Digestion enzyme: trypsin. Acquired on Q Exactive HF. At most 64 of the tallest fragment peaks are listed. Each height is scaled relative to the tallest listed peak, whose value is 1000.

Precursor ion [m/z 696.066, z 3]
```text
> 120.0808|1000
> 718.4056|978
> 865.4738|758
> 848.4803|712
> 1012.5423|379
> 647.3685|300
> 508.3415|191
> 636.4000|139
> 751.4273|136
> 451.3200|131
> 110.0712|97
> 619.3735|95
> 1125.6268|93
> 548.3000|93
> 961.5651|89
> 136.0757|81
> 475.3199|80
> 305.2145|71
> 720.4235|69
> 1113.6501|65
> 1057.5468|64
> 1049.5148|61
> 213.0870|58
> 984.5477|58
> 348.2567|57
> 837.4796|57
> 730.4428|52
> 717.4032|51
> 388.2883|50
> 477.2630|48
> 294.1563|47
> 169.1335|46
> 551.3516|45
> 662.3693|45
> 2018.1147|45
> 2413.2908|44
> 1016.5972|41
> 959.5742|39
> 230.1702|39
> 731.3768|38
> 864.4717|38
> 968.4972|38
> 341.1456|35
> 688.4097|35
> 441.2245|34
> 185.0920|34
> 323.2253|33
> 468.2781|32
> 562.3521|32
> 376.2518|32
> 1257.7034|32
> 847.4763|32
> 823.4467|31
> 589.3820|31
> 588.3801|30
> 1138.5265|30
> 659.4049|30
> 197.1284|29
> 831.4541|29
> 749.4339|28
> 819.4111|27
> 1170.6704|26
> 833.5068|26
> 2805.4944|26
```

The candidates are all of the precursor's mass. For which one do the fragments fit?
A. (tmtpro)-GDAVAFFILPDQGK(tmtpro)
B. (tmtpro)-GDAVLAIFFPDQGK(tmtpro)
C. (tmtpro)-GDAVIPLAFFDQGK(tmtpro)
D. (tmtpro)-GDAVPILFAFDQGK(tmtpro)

Answer: A

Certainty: near certain
Ion assignments: 120.0808 (Imm-F), 718.4056 (b5+), 865.4738 (b6+), 848.4803 (y5+), 1012.5423 (b7+), 647.3685 (b4+), 508.3415 (y2+), 636.4000 (y3+), 751.4273 (y4+), 451.3200 (y1+), 619.3735 (y3-NH3+), 1125.6268 (b8+), 548.3000 (b3+), 961.5651 (y6+), 305.2145 (tag ion), 213.0870 (int PD), 984.5477 (a7+), 837.4796 (a6+), 477.2630 (b2+), 341.1456 (int PDQ), 185.0920 (int PD-CO), 831.4541 (y5-NH3+)